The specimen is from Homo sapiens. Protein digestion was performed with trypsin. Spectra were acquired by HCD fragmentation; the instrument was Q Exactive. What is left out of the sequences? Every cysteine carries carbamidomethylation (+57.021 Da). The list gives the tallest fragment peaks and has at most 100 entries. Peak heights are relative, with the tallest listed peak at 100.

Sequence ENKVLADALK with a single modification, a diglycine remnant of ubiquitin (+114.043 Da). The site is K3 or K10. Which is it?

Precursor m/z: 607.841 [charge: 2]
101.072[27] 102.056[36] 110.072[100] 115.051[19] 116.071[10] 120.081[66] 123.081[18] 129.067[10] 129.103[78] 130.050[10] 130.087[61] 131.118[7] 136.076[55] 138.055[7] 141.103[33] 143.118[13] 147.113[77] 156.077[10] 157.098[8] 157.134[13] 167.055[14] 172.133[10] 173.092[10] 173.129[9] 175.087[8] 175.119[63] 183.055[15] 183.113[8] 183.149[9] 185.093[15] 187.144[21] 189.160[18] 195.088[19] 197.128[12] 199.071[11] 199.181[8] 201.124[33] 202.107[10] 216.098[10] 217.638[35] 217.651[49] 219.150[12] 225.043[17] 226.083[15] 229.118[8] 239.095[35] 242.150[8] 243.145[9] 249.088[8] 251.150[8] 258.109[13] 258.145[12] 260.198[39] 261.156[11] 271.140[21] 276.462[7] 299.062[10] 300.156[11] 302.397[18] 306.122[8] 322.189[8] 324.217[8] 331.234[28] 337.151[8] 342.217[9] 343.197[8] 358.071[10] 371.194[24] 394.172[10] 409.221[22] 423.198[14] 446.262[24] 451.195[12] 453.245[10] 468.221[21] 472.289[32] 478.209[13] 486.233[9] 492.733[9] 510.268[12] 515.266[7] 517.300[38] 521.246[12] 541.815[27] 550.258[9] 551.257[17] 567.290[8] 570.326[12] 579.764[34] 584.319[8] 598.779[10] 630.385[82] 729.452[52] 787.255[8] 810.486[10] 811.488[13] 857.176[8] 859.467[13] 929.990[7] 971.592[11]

y1 at 147.113, y6 at 630.385 and y7 at 729.452: consistent with K3, not with K10. The residue carrying it is K3: ENK[GG]VLADALK.

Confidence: high
Peaks accounted for:
630.385	y6
129.103	y1-H2O
147.113	y1
130.087	y1-NH3
729.452	y7
260.198	y2
517.300	y5
102.056	a1
331.234	y3
446.262	y4
371.194	LADA internal
468.221	b3-H2O
226.083	b2-H2O
258.109	ADA internal
300.156	LAD internal
971.592	y8
216.098	a2
486.233	b3
567.290	b4-H2O